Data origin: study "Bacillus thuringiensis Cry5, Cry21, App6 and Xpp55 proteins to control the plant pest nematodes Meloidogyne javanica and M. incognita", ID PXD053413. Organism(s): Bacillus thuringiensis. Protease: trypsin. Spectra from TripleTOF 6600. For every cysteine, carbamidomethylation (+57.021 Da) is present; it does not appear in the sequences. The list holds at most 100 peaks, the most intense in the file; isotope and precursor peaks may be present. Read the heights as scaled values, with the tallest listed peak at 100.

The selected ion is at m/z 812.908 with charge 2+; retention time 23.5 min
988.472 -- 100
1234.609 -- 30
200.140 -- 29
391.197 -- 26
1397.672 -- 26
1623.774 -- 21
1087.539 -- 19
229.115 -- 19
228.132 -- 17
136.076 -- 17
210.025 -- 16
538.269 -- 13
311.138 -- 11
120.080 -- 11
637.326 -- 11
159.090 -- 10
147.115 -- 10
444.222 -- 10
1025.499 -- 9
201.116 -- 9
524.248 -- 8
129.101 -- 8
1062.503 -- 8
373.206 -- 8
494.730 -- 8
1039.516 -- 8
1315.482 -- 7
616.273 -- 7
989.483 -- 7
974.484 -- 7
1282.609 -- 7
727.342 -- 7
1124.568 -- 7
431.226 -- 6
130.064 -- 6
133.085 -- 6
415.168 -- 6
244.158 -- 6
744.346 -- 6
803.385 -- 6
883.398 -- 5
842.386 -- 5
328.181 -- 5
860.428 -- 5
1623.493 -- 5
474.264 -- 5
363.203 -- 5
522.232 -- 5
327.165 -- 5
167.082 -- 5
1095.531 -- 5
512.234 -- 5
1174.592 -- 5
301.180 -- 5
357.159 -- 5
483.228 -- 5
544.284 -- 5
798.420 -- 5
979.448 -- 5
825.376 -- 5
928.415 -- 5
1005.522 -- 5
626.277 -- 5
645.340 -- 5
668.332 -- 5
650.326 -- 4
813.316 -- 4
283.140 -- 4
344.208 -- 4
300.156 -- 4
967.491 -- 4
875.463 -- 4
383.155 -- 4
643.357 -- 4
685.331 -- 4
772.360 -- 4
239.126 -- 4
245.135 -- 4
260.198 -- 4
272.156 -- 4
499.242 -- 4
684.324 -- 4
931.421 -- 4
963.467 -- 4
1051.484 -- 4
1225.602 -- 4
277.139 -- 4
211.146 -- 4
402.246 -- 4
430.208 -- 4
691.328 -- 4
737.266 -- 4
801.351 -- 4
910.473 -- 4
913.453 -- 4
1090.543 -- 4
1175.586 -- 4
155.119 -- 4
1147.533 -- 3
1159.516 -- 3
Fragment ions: 147.115 -> y1; 373.206 -> y3; 744.346 -> y7; 988.472 -> y9; 494.730 -> y9 2+; 1087.539 -> y10; 544.284 -> y10 2+; 1234.609 -> y11; 1397.672 -> y12; 228.132 -> b2; 391.197 -> b3; 538.269 -> b4; 637.326 -> b5; 129.101 -> y1-H2O; 200.140 -> a2; 363.203 -> a3; 311.138 -> internal YF; 430.208 -> internal PFGQ; 616.273 -> internal PFGQDA; 120.080 -> Imm-F; 136.076 -> Imm-Y; 989.483 -> y9 isotope
Peptide matches:
1. NIYFVPFGQDAPEK 99%
Molecular formula: C77H109N17O22 | Matched intensity: 47% | Backbone bonds with an ion: 7 of 13 | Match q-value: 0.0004 | Order taken from the database: N1-I2, P6-F7, G8-A11, P12-E13